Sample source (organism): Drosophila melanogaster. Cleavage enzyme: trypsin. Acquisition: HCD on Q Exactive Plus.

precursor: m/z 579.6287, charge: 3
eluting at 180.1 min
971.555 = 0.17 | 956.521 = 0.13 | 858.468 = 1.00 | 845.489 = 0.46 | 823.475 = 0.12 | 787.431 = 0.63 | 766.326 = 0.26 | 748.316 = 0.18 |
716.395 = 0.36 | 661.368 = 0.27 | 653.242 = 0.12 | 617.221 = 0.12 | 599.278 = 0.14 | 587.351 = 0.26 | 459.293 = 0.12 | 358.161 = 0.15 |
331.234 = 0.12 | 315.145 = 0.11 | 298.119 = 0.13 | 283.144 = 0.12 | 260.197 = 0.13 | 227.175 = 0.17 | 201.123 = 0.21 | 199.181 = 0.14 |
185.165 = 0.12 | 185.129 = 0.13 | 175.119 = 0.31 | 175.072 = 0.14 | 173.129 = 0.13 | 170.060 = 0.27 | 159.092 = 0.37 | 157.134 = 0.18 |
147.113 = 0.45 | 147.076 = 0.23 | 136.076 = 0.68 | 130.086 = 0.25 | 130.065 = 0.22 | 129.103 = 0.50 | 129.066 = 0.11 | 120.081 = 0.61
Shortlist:
- SSAYDQ[+0.9840]LIAAEQQAIK (strong, 95%)
Modified residues: deamidation on Q6
Chemical formula: C75H121N19O28
Monoisotopic mass: 1735.8628 Da
Mass error: +0.8 ppm
Matched intensity: 62%
Bond coverage: 11 of 15
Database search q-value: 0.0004
Source protein: Staphylococcal nuclease domain-containing protein 1 (Tudor-SN, Q9W0S7)
Protein positions: 482-497
Peaks accounted for:
129.103 y(1)-H2O+
130.086 y(1)-NH3+
136.076 Y immonium
147.076 a(2)+
147.113 y(1)+
157.134 int. IA-CO
175.072 b(2)+
185.129 int. IA
199.181 int. LI-CO
227.175 int. LI
260.197 y(2)+
331.234 y(3)+
358.161 int. DQ[+0.9840]L
459.293 y(4)+
587.351 y(5)+
653.242 b(6)+
716.395 y(6)+
748.316 b(7)-H2O+
766.326 b(7)+
787.431 y(7)+
858.468 y(8)+
971.555 y(9)+